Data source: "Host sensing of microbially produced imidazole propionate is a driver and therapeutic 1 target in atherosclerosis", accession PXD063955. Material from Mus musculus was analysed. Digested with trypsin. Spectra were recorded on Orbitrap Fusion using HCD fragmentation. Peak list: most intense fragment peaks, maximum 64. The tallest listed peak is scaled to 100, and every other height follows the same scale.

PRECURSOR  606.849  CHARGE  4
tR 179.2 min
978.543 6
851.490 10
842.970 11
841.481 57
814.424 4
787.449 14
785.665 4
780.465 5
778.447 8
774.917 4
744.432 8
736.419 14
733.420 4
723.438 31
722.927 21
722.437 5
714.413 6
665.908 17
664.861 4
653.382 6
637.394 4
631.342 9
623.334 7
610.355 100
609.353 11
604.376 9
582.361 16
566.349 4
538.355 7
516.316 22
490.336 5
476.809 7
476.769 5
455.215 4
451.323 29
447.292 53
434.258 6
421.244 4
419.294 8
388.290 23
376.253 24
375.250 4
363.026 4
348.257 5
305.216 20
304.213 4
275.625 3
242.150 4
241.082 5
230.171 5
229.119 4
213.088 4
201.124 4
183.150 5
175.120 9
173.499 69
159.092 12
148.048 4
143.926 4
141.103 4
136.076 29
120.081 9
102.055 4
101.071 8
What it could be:
* (tmtpro)-AAYLQENGK(tmtpro)PLDEVLR | high, 99%
Modified residues: a TMTpro tag on the N-terminus and a TMTpro tag on K9
Chemical formula: C96[13C]14H180N24[15N]4O32
Calculated monoisotopic mass: 2423.3670 Da
Species: Mus musculus
Precursor neutral mass: 2423.367 Da
Stretches of unproven order: E13-L15
Annotation:
101.071	imm. Q
102.055	imm. E
136.076	imm. Y
175.120	y1
201.124	internal-LD-CO
229.119	internal-LD
242.150	internal-LQ
305.216	intact tag
348.257	a1
376.253	b1
419.294	a2
421.244	y7^2
447.292	b2
455.215	internal-PLDE
490.336	internal-GK(tmtpro)
516.316	y4
582.361	a3
604.376	internal-NGK(tmtpro)
610.355	b3
631.342	y5
637.394	y8^2
665.908	y9^2
714.413	y10-NH3^2
722.927	y10^2
723.438	b4
733.420	internal-ENGK(tmtpro)
744.432	y6
778.447	y11-H2O^2
787.449	y11^2
841.481	y7
842.970	y12-NH3^2
851.490	b5